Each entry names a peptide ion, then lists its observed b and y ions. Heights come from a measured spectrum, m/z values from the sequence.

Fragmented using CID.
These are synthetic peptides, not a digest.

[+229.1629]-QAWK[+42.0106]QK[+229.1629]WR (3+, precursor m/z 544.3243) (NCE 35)
175.119 100 y1+
358.229 190 b1+
359.732 50 y3++
361.198 70 y2+
393.229 40 b4++
423.761 60 y4++
429.266 200 b2+
457.258 10 b5++
508.814 70 y5++
601.853 120 y6++
615.345 170 b3+
635.887 999 b6++
637.372 480 y7++
718.456 30 y3+
728.927 470 b7++
785.451 120 b4+
846.515 40 y4+
913.509 80 b5+
1016.620 20 y5+
1202.700 10 y6+
1273.737 20 y7+

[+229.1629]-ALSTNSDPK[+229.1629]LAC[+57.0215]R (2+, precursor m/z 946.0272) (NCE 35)
301.207 10 b1+
414.291 30 b2+
487.294 50 y6++
501.323 20 b3+
602.371 10 b4+
716.414 20 b5+
795.927 10 y12++
803.446 10 b6+
858.971 10 b12++
918.473 879 b7+
973.581 999 y6+
1175.640 10 y8+
1289.683 10 y9+
1390.731 20 y10+
1477.763 20 y11+
1485.868 10 b10+
1590.847 10 y12+

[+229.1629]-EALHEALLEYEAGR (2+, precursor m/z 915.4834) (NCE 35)
303.178 180 y3+
359.213 440 b1+
430.250 709 b2+
432.220 70 y4+
497.282 260 b7++
543.334 819 b3+
553.824 90 b8++
595.283 609 y5+
618.345 240 b9++
644.320 50 y11++
680.393 490 b4+
699.877 70 b10++
700.862 20 y12++
724.326 260 y6+
736.381 30 y13++
764.398 110 b11++
799.917 60 b12++
809.435 619 b5+
828.428 40 b13++
837.410 509 y7+
880.473 460 b6+
950.494 340 y8+
993.557 450 b7+
1021.531 969 y9+
1106.641 290 b8+
1150.574 719 y10+
1235.683 390 b9+
1287.633 999 y11+
1398.747 70 b10+
1400.717 290 y12+
1471.754 360 y13+
1527.789 160 b11+
1598.826 30 b12+
1655.848 70 b13+

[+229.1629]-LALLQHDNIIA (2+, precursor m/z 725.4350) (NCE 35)
343.254 10 b1+
453.292 10 b6++
510.806 40 b7++
527.375 20 b3+
554.311 30 y10++
567.827 170 b8++
624.369 999 b9++
640.460 30 b4+
680.911 559 b10++
682.352 120 y6+
768.518 50 b5+
905.577 20 b6+
1020.604 20 b7+

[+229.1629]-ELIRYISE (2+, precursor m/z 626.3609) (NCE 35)
235.092 245 y2+
359.213 471 b1+
371.245 999 b4++
452.776 358 b5++
472.297 471 b2+
509.318 377 b6++
511.240 57 y4+
552.834 547 b7++
585.381 434 b3+
667.341 170 y5+
741.482 94 b4+
780.425 245 y6+
893.509 547 y7+
904.545 38 b5+
1017.629 113 b6+
1104.661 19 b7+

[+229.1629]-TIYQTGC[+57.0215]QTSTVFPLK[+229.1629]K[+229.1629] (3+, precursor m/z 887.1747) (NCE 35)
331.218 60 b1+
367.270 20 y2++
376.276 130 y1+
444.302 140 b2+
472.339 400 y4++
545.873 350 y5++
595.407 90 y6++
607.365 170 b3+
645.931 110 y7++
689.447 80 y8++
733.534 90 y2+
735.424 300 b4+
739.971 130 y9++
804.000 120 y10++
836.472 400 b5+
846.618 90 y3+
893.493 100 b6+
912.526 50 y12++
943.670 999 y4+
963.050 240 y13++
1027.079 90 y14++
1053.524 180 b7+
1090.739 689 y5+
1108.611 150 y15++
1142.624 140 b16++
1165.153 170 y16++
1181.582 100 b8+
1189.807 100 y6+
1282.630 60 b9+
1290.855 100 y7+
1369.662 40 b10+
1377.887 80 y8+
1470.710 30 b11+
1478.935 40 y9+
1569.778 80 b12+
1606.993 20 y10+
1716.846 110 b13+

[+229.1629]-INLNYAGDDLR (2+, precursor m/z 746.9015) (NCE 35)
288.203 649 y2+
343.254 80 b1+
403.230 120 y3+
457.297 50 b2+
570.381 60 b3+
575.278 20 y5+
646.315 30 y6+
684.424 80 b4+
809.379 40 y7+
847.488 80 b5+
918.525 80 b6+
923.422 60 y8+
975.546 20 b7+
1036.506 40 y9+
1090.573 240 b8+
1150.549 150 y10+
1205.600 999 b9+
1318.684 40 b10+

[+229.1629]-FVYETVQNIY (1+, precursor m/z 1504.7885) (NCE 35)
476.307 50 b2+
639.370 70 b3+
768.413 200 b4+
869.461 210 b5+
968.529 290 b6+
1029.489 20 y8+
1096.588 360 b7+
1210.631 569 b8+
1323.715 999 b9+

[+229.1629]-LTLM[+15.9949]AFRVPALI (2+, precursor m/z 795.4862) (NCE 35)
245.186 20 y2+
316.223 20 y3+
343.254 220 b1+
413.276 170 y4+
444.302 180 b2+
512.344 40 y5+
539.818 220 b7++
557.386 320 b3+
589.352 170 b8++
624.363 30 y11++
637.878 90 b9++
668.445 140 y6+
673.397 450 b10++
704.421 110 b4+
729.939 999 b11++
775.459 160 b5+
815.514 160 y7+
886.551 210 y8+
922.527 90 b6+
1033.586 140 y9+
1078.628 70 b7+
1146.670 140 y10+
1177.696 190 b8+
1247.718 300 y11+
1345.786 30 b10+

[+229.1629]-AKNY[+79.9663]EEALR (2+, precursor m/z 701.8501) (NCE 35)
244.645 30 y4++
288.203 180 y2+
309.166 20 y5++
359.240 569 y3+
393.691 50 b4++
429.302 400 b2+
430.681 250 y6++
458.212 60 b5++
487.703 729 y7++
488.283 669 y4+
522.734 110 b6++
543.345 250 b3+
551.750 549 y8++
558.252 330 b7++
614.794 170 b8++
617.325 200 y5+
786.375 100 b4+
860.355 150 y6+
915.417 380 b5+
974.398 340 y7+
1044.460 679 b6+
1102.493 10 y8+
1115.497 440 b7+
1228.581 999 b8+

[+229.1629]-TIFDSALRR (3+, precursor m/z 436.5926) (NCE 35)
175.119 60 y1+
301.690 999 y5++
331.220 20 y2+
444.304 50 y3+
567.329 130 b8++
591.370 30 b3+
706.397 370 b4+